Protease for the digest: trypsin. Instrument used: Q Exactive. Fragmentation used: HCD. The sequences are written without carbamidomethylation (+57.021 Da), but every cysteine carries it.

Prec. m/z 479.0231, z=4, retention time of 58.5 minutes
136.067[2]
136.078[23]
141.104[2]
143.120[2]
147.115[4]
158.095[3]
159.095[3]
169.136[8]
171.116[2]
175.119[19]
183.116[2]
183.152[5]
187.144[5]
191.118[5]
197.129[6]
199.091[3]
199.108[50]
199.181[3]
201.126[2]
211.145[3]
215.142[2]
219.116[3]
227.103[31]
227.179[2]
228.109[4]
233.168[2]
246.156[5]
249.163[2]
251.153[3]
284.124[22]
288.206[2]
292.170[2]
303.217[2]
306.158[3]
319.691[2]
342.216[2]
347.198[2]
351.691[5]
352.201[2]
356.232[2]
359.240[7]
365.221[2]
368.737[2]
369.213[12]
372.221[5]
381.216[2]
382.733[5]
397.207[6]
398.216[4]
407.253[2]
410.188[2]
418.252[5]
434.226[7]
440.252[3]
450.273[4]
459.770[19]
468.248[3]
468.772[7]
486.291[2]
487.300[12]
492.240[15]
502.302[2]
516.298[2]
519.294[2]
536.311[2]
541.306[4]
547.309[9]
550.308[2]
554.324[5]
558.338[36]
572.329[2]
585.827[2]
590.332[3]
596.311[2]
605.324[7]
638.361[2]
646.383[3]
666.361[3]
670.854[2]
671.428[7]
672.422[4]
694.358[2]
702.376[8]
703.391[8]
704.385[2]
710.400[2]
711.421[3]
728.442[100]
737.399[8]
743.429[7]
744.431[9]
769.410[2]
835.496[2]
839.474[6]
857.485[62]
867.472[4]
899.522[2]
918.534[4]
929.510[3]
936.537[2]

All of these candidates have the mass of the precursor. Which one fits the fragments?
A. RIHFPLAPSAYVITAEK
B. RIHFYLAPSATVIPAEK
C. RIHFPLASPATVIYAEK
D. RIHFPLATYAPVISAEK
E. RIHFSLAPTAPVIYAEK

Answer: D
Matching b and y ions: 7 for A, 4 for B, 7 for C, 16 for D and 4 for E.

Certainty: confident
Matched peaks: 136.08 = immonium Y | 459.77 = b8-H2O++ | 547.31 = y5 | 434.23 = y4 | 468.77 = b8++ | 743.43 = y7 | 372.22 = y7++ | 382.73 = b6++ | 418.25 = b7++ | 554.32 = b4 | 147.12 = y1 | 918.53 = b8-H2O | 541.31 = b9-H2O++ | 646.38 = y6 | 936.54 = b8 | 347.20 = y3 | 550.31 = b9++ | 638.36 = precursor+++ | 835.50 = b7 | 536.31 = b4-H2O | 585.83 = b10++ | 407.25 = b3